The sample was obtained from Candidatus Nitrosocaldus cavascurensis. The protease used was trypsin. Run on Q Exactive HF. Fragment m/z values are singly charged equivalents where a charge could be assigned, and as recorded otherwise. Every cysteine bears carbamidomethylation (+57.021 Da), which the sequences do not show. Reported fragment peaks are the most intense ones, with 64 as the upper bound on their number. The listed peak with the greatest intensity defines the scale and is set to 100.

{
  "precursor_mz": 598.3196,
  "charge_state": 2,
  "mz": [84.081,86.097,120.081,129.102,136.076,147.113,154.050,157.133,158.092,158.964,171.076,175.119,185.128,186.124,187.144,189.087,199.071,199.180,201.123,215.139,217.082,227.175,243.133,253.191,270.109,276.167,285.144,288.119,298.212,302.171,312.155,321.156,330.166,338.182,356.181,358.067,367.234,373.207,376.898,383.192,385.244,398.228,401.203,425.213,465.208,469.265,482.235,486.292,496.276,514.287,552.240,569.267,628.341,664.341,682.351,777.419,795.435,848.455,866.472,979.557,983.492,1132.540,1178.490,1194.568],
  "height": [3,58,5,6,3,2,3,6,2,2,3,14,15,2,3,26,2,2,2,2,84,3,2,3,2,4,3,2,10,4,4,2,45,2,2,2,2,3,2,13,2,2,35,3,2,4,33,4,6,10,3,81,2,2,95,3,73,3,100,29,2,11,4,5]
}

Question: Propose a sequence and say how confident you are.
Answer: SEIALLSGSYR - 99%

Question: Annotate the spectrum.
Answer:
86.097 imm. L/I
136.076 imm. Y
157.133 int. IA-28
158.092 y1-17
175.119 y1
185.128 int. IA
189.087 a2
199.071 b2-18
199.180 int. LL-28
201.123 int. LS
215.139 int. EI-28
217.082 b2
227.175 int. LL
243.133 int. EI
298.212 int. IAL
302.171 a3
312.155 b3-18
321.156 y2-17
330.166 b3
338.182 y2
373.207 a4
383.192 b4-18
385.244 int. ALLS
401.203 b4
425.213 y3
465.208 y4-17
482.235 y4
486.292 a5
496.276 b5-18
514.287 b5
552.240 y5-17
569.267 y5
664.341 y6-18
682.351 y6
777.419 y7-18
795.435 y7
848.455 y8-18
866.472 y8
979.557 y9